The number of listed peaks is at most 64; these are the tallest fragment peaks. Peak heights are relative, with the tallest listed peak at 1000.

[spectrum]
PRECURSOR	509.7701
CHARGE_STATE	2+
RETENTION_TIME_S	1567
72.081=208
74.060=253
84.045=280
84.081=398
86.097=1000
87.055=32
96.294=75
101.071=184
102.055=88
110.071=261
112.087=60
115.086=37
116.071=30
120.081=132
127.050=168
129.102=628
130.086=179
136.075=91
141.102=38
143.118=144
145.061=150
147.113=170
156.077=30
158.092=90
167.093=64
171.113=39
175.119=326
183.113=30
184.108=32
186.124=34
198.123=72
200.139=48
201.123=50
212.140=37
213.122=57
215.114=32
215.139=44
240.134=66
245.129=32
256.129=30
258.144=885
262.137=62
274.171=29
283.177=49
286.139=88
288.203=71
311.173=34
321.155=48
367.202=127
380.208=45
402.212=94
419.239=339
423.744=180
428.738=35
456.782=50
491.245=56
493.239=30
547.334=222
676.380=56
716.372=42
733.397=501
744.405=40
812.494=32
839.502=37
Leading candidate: (+57.02)-DLGEKPFR
Assignment confidence: 70%
Other possibilities: D(+57.02)LGEKPFR (20%)
Source protein: Dual-specificity RNA methyltransferase RlmN (rlmN, Q8XAA4)
Observed mass: 1017.526 Da
Peak identities for the leading candidate:
E-H2O immonium: 84.045
K-NH3 immonium: 84.081
L/I immonium: 86.097
E immonium: 102.055
R-NH3 immonium: 112.087
F immonium: 120.081
int LG-CO: 143.118
a1: 145.061
y1-NH3: 158.092
int LG: 171.113
y1: 175.119
int PF: 245.129
a2: 258.144
y4++: 274.171
b2: 286.139
y6++: 367.202
y3-NH3: 402.212
y3: 419.239
y7++: 423.744
y4: 547.334
y5: 676.380
y6-NH3: 716.372
y6: 733.397

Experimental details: Taxon: Escherichia coli. enzyme=trypsin. MS2 spectra: HCD, acquired on Q Exactive.